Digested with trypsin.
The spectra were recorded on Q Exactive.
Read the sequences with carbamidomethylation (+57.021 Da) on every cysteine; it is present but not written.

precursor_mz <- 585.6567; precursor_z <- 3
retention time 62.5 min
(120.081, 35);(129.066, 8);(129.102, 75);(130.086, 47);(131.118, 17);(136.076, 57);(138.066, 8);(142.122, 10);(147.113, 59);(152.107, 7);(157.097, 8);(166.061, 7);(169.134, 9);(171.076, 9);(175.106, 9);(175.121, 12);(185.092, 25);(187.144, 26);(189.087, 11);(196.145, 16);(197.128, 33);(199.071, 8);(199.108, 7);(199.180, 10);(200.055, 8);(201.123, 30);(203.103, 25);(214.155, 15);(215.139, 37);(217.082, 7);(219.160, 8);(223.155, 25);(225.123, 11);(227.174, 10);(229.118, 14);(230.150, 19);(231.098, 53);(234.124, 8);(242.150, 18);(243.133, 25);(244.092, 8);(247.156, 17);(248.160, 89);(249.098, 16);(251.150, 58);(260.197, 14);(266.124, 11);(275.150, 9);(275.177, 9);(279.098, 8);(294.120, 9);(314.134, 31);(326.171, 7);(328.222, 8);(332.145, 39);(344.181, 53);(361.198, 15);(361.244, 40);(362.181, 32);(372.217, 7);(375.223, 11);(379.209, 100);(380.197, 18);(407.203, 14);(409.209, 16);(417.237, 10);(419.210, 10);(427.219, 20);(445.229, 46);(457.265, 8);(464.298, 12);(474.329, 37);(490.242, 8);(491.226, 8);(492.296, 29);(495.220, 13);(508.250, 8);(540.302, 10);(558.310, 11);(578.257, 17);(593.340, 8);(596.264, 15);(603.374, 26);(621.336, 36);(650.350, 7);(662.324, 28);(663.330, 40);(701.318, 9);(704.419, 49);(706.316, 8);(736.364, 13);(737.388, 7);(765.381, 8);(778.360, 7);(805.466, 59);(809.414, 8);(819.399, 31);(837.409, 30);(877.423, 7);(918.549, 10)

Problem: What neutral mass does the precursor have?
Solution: Taking the proton mass 1.00728 off the m/z and then multiplying by 3 gives 1753.948 Da.

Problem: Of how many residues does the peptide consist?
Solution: It has 15 residues.

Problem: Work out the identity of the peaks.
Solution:
y1-H2O+ 129.102
y1-NH3+ 130.086
y1+ 147.113
a2+ 214.155
b2-NH3+ 225.123
y2-H2O+ 230.150
b2+ 242.150
y2+ 248.160
int(TTE-H2O) 314.134
int(TEL-H2O) 326.171
int(LIT) 328.222
int(TTE) 332.145
int(TEL) 344.181
b3-H2O+ 361.198
y3+ 361.244
b3-NH3+ 362.181
b3+ 379.209
int(TLTT) 417.237
b7++ 419.210
int(LTTE) 445.229
int(TELI) 457.265
a4+ 464.298
y4+ 474.329
b4+ 492.296
int(HLED) 495.220
int(QHLE) 508.250
a5+ 593.340
y5+ 603.374
b5+ 621.336
y6+ 704.419
b6+ 736.364
y7+ 805.466
a7+ 809.414
b7-H2O+ 819.399
b7+ 837.409
y8+ 918.549

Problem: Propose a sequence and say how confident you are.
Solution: LQHLEDTLTTELITK
Assignment confidence: confident, 99%

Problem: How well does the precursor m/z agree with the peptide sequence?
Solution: Error +1.2 ppm vs. calculated m/z 585.6560.

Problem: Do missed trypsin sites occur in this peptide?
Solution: None were missed.

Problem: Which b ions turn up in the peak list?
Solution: b2, b3, b4, b5, b6 and b7.

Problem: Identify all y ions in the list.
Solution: y1, y2, y3, y4, y5, y6, y7 and y8.